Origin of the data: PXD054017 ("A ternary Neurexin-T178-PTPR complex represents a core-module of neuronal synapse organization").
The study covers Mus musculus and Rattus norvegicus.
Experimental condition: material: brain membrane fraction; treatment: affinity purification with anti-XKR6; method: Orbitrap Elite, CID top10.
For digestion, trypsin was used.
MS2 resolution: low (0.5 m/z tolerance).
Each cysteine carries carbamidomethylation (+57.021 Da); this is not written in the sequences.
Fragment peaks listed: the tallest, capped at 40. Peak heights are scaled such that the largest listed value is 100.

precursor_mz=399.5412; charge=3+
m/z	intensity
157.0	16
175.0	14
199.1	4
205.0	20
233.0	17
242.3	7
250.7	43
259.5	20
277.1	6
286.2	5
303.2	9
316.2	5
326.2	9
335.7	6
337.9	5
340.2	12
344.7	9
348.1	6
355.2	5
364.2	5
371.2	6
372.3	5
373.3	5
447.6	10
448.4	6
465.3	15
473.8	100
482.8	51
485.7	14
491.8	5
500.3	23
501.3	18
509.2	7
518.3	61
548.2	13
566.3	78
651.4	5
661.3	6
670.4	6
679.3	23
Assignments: 175.0 y(1) +R; 303.2 y(2) +Q; 518.3 y(4) +QS; 259.5 y(4)^2+; 316.2 y(5)^2+ +I; 344.7 y(6)^2+ +G; 482.8 y(8)^2+ +YL; 233.0 b(2) +TM; 509.2 b(4) +YL; 566.3 b(5) +G; 679.3 b(6) +I; 340.2 b(6)^2+; 286.2 y(2)-NH3; 500.3 y(4)-H2O; 473.8 y(8)-H2O^2+; 661.3 b(6)-H2O; 205.0 a(2); 548.2 y(9)^2+ or b(5)-H2O
Peptide call: TMYLGIQSQR 99%
PTMs: none; Chemical formula: C51H85N15O16S; Calculated monoisotopic mass: 1195.6019 Da; Precursor mass error: -0.1 ppm; Share of listed intensity explained: 70%; Cleavages seen: 6 of 9; Precursor neutral mass: 1195.602 Da; Order not fixed by the main ion series: T1-M2, Y3-L4, Q7-S8